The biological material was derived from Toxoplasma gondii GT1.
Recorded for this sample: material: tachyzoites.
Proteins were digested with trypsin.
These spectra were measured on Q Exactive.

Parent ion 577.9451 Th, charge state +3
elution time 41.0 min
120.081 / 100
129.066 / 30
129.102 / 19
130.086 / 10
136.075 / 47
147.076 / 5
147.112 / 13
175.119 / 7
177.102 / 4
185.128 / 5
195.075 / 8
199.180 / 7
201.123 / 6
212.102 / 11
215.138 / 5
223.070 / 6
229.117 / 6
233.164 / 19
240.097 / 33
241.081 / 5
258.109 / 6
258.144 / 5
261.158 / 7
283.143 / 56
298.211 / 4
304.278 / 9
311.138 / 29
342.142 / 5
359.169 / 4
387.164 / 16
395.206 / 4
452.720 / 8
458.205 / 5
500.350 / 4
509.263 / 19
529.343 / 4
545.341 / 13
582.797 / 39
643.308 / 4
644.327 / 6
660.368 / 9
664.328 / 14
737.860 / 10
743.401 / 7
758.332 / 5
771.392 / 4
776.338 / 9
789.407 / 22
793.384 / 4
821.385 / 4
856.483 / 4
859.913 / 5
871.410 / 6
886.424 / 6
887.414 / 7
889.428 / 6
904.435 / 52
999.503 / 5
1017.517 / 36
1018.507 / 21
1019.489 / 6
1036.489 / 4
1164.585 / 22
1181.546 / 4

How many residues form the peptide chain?
13 residues in total.

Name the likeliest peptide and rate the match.
EQFYFLDEDRLEK [0.99]

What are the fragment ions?
147.112 -> y1, 545.341 -> y4, 660.368 -> y5, 789.407 -> y6, 395.206 -> y6++, 904.435 -> y7, 452.720 -> y7++, 1017.517 -> y8, 509.263 -> y8++, 1164.585 -> y9, 582.797 -> y9++, 664.328 -> y10++, 737.860 -> y11++, 258.109 -> b2, 129.102 -> y1-H2O, 130.086 -> y1-NH3, 258.144 -> y2-H2O, 771.392 -> y6-H2O, 886.424 -> y7-H2O, 887.414 -> y7-NH3, 999.503 -> y8-H2O, 793.384 -> y12-NH3++, 240.097 -> b2-H2O, 241.081 -> b2-NH3, 387.164 -> b3-H2O, 201.123 -> int. LD-CO, 229.117 -> int. LD, 233.164 -> int. FL-CO, 261.158 -> int. FL, 283.143 -> int. FY-CO, 311.138 -> int. FY, 458.205 -> int. FYF, 120.081 -> imm(F), 136.075 -> imm(Y)

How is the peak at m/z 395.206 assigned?
m/z 395.206 corresponds to y6++, i.e. the last 6 residues (EDRLEK), charge 2+.